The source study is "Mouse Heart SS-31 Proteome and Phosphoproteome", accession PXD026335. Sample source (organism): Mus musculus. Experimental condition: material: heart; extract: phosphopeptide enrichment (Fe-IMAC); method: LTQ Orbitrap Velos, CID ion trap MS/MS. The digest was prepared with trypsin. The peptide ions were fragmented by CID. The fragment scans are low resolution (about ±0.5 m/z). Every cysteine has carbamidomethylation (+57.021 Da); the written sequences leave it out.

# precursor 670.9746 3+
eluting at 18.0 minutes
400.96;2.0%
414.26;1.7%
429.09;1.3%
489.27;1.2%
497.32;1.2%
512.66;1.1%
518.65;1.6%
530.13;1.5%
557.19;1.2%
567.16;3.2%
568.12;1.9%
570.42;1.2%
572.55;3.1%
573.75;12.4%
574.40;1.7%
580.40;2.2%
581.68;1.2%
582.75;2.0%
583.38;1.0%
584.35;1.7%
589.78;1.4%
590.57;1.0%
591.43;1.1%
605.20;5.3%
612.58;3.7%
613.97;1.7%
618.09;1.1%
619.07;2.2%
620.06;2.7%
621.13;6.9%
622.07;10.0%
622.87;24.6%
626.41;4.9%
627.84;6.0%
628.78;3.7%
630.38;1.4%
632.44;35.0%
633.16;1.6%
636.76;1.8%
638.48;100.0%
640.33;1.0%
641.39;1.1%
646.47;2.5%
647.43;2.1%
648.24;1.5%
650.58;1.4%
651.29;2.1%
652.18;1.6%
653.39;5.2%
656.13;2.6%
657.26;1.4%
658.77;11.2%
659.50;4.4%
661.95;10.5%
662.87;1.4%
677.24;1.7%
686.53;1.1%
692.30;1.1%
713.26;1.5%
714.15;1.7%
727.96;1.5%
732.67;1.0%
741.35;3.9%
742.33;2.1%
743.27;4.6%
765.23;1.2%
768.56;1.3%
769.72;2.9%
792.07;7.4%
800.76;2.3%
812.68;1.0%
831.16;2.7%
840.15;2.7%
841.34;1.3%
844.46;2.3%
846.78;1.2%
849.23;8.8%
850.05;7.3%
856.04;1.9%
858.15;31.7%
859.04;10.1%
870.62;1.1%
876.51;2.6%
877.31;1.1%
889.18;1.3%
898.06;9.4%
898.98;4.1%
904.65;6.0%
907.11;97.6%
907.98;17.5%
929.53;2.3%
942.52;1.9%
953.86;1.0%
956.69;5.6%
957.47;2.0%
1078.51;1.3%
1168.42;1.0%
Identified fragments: 627.84 y11-H3PO4(2+) | 638.48 p-H3PO4(3+) | 741.35 y12(2+) | 792.07 y13(2+) | 849.23 y14(2+) | 858.15 y15-H3PO4(2+) | 898.06 y15-H2O(2+) | 904.65 b15(2+) | 907.11 y15(2+) | 956.69 y16(2+)
Candidates:
1. VVDDTEPVRQSS(+79.97)EREGK [low]
2. VVDDTEPVRQS(+79.97)SEREGK [low]
The fragments leave the site open.
Measured neutral mass: 2009.902 Da